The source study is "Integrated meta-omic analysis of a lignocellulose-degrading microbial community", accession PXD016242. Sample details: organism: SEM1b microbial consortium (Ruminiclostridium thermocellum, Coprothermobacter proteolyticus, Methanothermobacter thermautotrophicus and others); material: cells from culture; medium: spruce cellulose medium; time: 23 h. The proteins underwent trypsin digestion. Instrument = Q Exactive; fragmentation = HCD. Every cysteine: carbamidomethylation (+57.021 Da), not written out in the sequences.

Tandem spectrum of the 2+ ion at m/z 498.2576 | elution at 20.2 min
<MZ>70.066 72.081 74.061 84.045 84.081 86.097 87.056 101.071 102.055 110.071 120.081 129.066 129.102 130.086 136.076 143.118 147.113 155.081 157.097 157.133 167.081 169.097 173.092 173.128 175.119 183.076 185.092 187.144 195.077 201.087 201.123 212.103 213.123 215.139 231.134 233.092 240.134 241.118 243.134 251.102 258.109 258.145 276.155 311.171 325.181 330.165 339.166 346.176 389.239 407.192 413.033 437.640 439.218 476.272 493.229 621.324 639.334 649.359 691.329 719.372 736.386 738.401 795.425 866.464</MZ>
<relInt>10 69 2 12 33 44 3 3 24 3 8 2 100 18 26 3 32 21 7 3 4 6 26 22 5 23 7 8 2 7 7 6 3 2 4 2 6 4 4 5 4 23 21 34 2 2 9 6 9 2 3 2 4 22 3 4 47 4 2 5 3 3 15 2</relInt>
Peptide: EAGVYSLEK
P(correct): 99%
Formula: C44H70N10O16 | Calculated mass: 994.4971 Da | Mass error: +3.5 ppm | Cleavages seen: 8 of 8 | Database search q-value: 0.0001 | From protein: Aminotransferase (aspC, L7VIP0) | Protein's organism: Thermoclostridium stercorarium | Neutral mass: 994.501 Da | Stretches of unproven order: none
Explained peaks:
y1 147.113
y2 276.155
y3 389.239
y4 476.272
y5 639.334
y6 738.401
y7 795.425
y8 866.464
b2 201.087
b3 258.109
y1-H2O 129.102
y1-NH3 130.086
y2-H2O 258.145
y5-H2O 621.324
b2-H2O 183.076
b4-H2O 339.166
a1 102.055
a2 173.092
internal AG-CO 101.071
internal AG 129.066
internal GV 157.097
internal SL-CO 173.128
internal SL 201.123
internal LE-CO 215.139
internal YS-H2O 233.092
internal LE 243.134
internal YS 251.102
internal SLE 330.165
internal GVYS 407.192
internal YSLE 493.229
imm V 72.081
imm E-H2O 84.045
imm K-NH3 84.081
imm L/I 86.097
imm Y 136.076